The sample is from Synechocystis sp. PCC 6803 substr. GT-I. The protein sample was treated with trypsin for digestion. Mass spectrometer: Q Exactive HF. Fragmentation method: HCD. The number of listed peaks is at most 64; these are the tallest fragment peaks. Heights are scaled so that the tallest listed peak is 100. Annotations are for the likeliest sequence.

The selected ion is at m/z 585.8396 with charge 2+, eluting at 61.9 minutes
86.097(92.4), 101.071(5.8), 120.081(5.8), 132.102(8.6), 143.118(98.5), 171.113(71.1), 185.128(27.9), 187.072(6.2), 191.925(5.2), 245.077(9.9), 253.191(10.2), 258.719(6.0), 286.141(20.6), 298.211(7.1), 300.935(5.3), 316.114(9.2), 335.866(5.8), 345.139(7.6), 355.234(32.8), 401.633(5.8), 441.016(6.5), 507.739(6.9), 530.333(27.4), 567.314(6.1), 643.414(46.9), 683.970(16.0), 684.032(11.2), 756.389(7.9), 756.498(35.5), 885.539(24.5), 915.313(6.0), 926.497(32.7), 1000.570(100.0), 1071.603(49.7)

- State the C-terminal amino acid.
  L/I = leucine or isoleucine.

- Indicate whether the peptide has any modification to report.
  Negative.

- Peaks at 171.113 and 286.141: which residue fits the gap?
  The gap comes to 115.028. The residue that fits is aspartate (D), residue mass 115.027.

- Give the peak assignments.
  y(1) +L at 132.102, y(4) +REL at 530.333, y(5) +L at 643.414, y(6) +L at 756.498, y(7) +E at 885.539, y(8) +D at 1000.570, y(9) +A at 1071.603, b(2) +VA at 171.113, b(3) +D at 286.141, b(8) at 926.497, a(2) at 143.118, internal AD at 187.072, internal DE at 245.077, internal ADE at 316.114, immonium L/I at 86.097

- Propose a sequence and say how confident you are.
  VADELLRELL (0.99)

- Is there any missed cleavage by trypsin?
  Cleavage was missed after R7, for a total of 1.

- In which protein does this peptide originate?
  Slr0110 protein (slr0110, Q55886), residues 202 to 211.